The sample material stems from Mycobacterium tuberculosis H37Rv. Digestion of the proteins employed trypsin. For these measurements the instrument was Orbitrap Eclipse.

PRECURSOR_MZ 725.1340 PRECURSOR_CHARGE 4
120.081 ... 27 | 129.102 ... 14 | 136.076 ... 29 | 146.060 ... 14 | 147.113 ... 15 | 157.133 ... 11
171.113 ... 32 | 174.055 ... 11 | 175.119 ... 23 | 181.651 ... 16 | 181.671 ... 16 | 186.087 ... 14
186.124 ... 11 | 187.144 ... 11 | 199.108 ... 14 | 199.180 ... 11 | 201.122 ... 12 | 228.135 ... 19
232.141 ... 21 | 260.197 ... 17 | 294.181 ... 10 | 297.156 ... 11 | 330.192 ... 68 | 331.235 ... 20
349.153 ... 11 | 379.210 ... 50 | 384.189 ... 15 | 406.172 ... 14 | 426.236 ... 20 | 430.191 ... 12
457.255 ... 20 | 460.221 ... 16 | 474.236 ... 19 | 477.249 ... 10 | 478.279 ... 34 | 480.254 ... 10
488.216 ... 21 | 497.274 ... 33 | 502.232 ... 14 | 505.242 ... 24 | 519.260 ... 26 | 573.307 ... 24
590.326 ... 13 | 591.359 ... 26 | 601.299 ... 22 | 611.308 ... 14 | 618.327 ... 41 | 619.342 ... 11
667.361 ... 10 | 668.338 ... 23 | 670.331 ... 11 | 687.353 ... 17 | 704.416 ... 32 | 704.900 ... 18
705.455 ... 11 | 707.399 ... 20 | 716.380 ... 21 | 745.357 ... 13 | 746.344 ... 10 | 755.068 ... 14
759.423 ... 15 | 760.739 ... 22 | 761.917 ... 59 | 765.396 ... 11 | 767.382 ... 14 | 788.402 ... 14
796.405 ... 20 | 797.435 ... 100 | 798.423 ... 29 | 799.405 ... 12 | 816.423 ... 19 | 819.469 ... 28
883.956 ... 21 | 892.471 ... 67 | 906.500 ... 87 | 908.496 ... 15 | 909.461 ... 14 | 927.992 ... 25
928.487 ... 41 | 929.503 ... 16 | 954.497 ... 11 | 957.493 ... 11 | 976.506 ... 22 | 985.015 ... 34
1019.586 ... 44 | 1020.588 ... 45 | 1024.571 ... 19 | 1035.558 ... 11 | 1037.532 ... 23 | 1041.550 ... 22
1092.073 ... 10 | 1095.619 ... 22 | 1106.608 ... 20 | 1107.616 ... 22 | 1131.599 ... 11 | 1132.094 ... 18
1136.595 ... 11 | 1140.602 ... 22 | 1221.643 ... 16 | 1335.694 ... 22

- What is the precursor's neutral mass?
  2896.507 Da, where the mass equals 4 times (m/z − 1.00728).

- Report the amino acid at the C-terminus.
  It is lysine (K).

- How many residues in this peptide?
  Number of residues: 27.

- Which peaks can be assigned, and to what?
  147.11: y1 +K | 260.20: y2 +L | 331.24: y3 +A | 759.42: y7 | 1024.57: y9 +HK | 1095.62: y10 +A | 761.92: y14^2 | 797.44: y15^2 +A | 892.47: y16^2 +W(kyn) | 927.99: y17^2 +A | 985.02: y18^2 +N | 1041.55: y19^2 +L | 1092.07: y20^2 +T | 1140.60: y21^2 +P | 760.74: y21^3 | 171.11: b2 +IG | 519.26: b5 +ANY | 618.33: b6 +V | 816.42: b8 +PT | 929.50: b9 +L | 129.10: y1-H2O | 883.96: y16-NH3^2 | 976.51: y18-NH3^2 | 1131.60: y21-H2O^2 | 1132.09: y21-NH3^2 | 502.23: b5-NH3 | 601.30: b6-NH3 | 798.42: b8-H2O | 799.41: b8-NH3 | 590.33: a6 | 349.15: ANY internal | 406.17: GANY internal | 426.24: PTLN internal | 474.24: NYVP internal | 497.27: PTLNA internal | 136.08: immonium Y | 928.49: y17^2+i

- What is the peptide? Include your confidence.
  IGANYVPTLNAW(kyn)ADALQAHKDEAIALK (0.90)

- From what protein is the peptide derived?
  Cyclopropane mycolic acid synthase 2 (cmaA2, P9WPB5), residues 243 to 269.

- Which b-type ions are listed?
  b2, b5, b6, b8 and b9.